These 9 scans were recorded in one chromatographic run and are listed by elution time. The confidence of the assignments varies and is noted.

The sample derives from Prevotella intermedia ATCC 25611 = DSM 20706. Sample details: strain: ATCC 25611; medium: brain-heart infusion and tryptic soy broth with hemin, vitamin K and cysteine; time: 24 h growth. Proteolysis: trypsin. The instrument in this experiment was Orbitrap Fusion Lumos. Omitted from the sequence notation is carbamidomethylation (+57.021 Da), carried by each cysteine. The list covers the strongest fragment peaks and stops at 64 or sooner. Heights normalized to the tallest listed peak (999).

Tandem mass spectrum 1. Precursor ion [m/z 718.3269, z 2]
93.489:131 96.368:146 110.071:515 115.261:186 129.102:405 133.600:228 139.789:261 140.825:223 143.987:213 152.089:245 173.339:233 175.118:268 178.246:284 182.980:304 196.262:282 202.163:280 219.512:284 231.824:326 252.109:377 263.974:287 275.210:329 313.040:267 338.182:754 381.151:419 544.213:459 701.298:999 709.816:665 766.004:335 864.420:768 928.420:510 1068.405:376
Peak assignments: nothing assigned
Top hit: not identified
Neutral mass: 1434.639 Da

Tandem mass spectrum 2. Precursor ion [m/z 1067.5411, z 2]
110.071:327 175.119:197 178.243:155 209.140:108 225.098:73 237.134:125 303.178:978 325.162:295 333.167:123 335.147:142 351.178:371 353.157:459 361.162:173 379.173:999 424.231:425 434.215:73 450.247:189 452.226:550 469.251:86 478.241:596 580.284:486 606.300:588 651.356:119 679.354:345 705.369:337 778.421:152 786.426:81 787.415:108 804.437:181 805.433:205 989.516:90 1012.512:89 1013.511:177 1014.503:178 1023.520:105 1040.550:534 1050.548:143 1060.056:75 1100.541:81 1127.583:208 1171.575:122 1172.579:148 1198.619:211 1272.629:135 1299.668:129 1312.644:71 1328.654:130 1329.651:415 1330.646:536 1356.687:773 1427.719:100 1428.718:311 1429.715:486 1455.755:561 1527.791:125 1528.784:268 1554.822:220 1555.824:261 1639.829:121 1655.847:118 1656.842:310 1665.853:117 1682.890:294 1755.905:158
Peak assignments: nothing assigned
Top hit: no reliable match
Neutral mass: 2133.068 Da

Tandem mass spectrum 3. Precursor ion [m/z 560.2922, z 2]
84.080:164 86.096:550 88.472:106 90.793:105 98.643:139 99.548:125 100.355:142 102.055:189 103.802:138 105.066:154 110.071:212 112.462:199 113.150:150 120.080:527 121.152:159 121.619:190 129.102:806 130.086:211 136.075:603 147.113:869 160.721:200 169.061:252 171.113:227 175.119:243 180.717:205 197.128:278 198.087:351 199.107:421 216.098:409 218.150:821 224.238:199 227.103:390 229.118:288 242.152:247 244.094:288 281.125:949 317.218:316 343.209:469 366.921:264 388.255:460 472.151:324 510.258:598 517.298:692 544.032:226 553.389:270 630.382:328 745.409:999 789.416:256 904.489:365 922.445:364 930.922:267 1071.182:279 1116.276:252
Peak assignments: nothing assigned
Top hit: unknown
Neutral mass: 1118.570 Da
Some peaks fit a peptide that may have been co-isolated: EGGMDIEAVAK, 2+, precursor 560.27. Ions: y1 147.113, y2 218.150, b3 244.094, y3 317.218, y4 388.255, y5 517.298, y6 630.382, y7 745.409

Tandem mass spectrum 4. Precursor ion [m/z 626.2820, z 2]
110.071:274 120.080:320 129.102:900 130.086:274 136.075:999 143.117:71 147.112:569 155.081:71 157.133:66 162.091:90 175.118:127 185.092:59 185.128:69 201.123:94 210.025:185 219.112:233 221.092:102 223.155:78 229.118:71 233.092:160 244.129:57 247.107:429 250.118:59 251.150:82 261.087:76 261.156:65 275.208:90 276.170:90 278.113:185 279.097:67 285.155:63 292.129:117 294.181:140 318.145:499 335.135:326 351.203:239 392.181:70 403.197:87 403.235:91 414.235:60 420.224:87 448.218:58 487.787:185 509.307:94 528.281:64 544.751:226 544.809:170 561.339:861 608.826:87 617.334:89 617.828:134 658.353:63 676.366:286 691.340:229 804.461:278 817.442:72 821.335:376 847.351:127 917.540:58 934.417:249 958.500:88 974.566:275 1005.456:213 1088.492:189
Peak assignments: nothing assigned
Top hit: not identified
Neutral mass: 1250.549 Da
Some peaks fit a peptide that may have been co-isolated: YNGLKDPLGFK, 2+, precursor 626.34. Ions: y1 147.112, b2 278.113, y2 294.181, b3 335.135, y3 351.203, b4 448.218, y5 561.339, y6 676.366, b6 691.340, y7 804.461, y8 917.540, b9 958.500, y9 974.566

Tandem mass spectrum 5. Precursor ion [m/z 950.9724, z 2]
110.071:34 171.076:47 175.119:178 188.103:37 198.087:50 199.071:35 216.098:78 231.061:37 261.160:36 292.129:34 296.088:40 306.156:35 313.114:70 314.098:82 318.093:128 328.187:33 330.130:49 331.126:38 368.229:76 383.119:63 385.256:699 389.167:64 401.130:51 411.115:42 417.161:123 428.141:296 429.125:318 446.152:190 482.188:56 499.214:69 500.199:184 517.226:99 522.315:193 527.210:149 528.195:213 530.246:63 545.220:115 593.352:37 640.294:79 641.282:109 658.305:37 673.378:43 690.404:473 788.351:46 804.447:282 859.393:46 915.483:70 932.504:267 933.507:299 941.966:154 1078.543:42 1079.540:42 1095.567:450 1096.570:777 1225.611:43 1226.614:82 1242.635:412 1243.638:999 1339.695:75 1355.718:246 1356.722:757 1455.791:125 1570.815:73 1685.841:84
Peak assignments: {"y1 +R": 175.119, "y3 +PL": 385.256, "y4 +H": 522.315, "y5 +A": 593.352, "y6 +P": 690.404, "y7 +N": 804.447, "y8 +Q": 932.504, "y9 +Y": 1095.567, "y10 +F": 1242.635, "y11 +L": 1355.718, "b2 +QS": 216.098, "b3 +D": 331.126, "b4 +D": 446.152, "b5 +V": 545.220, "b6 +L": 658.305, "y3-NH3": 368.229, "y6-NH3": 673.378, "y8-NH3": 915.483, "y9-NH3": 1078.543, "y10-NH3": 1225.611, "b2-H2O": 198.087, "b2-NH3": 199.071, "b3-H2O": 313.114, "b3-NH3": 314.098, "b4-H2O": 428.141, "b4-NH3": 429.125, "b5-H2O": 527.210, "b5-NH3": 528.195, "b6-H2O": 640.294, "b6-NH3": 641.282, "b7-NH3": 788.351, "a2": 188.103, "a5": 517.226, "prec-NH3 2+": 941.966, "int. DD": 231.061, "int. LF": 261.160, "int. YQ": 292.129, "int. PAH": 306.156, "int. SDD": 318.093, "int. DVL": 328.187, "int. DDV": 330.130, "int. SDDV": 417.161, "immonium H": 110.071, "y8 13C": 933.507, "y9-NH3 13C": 1079.540, "y9 13C": 1096.570, "y10-NH3 13C": 1226.614, "y10 13C": 1243.638, "y11 13C": 1356.722}
Top hit: QSDDVLFYQNPAHPLR isolated at M+1
Match probability: 0.90
PTMs: none
Neutral mass: 1899.930 Da (M+1 peak)

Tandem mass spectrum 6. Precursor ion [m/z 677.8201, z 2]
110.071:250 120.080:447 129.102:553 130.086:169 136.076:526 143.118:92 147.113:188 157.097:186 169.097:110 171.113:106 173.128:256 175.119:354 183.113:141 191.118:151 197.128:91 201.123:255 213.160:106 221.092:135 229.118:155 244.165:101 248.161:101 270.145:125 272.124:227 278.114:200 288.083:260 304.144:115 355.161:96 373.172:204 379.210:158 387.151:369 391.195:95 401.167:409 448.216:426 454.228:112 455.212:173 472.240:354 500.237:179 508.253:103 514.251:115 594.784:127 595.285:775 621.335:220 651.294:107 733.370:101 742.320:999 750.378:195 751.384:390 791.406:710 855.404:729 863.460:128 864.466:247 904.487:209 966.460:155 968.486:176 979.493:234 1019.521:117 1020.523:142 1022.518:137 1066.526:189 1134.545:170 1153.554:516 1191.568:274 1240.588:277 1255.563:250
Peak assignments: nothing assigned
Top hit: not identified
Neutral mass: 1353.626 Da
Some peaks fit a peptide that may have been co-isolated: LSSSDIEIEGFR, 2+, precursor 676.84. Ions: y1 175.119, b2 201.123, y3 379.210, y4 508.253, y5 621.335, y6 750.378, y7 863.460

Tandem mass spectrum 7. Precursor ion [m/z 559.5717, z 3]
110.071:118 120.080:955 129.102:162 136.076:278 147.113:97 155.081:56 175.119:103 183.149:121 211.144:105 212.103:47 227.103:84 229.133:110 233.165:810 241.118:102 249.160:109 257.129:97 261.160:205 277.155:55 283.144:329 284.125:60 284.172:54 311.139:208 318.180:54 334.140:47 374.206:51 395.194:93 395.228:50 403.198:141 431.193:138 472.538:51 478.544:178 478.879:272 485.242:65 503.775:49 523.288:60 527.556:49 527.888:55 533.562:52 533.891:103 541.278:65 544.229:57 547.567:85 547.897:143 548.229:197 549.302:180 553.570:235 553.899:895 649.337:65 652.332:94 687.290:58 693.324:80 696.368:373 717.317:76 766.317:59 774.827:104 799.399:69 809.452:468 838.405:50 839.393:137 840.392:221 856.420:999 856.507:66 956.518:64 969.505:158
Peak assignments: nothing assigned
Top hit: unidentified
Neutral mass: 1675.693 Da

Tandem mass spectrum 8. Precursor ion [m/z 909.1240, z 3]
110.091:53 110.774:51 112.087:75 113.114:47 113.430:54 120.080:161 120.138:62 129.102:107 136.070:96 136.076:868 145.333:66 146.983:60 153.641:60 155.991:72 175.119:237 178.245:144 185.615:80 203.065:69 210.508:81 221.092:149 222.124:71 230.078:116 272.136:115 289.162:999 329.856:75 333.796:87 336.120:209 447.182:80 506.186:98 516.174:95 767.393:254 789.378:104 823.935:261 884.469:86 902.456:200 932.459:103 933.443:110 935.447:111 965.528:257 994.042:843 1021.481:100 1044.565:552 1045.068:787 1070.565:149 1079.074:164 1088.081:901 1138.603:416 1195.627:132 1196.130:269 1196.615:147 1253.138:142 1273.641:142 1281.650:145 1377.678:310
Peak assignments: nothing assigned
Top hit: no peptide assigned
Neutral mass: 2724.350 Da

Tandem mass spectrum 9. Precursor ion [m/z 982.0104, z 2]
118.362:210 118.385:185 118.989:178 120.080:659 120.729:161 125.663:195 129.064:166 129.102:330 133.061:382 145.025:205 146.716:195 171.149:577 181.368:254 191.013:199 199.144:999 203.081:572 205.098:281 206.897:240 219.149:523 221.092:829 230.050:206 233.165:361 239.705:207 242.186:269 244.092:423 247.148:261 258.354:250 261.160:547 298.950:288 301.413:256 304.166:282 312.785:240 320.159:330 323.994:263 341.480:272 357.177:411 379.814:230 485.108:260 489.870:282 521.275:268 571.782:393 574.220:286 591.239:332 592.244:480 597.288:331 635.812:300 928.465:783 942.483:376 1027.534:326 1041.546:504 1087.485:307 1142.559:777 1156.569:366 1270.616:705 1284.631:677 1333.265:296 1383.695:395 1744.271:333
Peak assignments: nothing assigned
Top hit: no confident match
Neutral mass: 1962.006 Da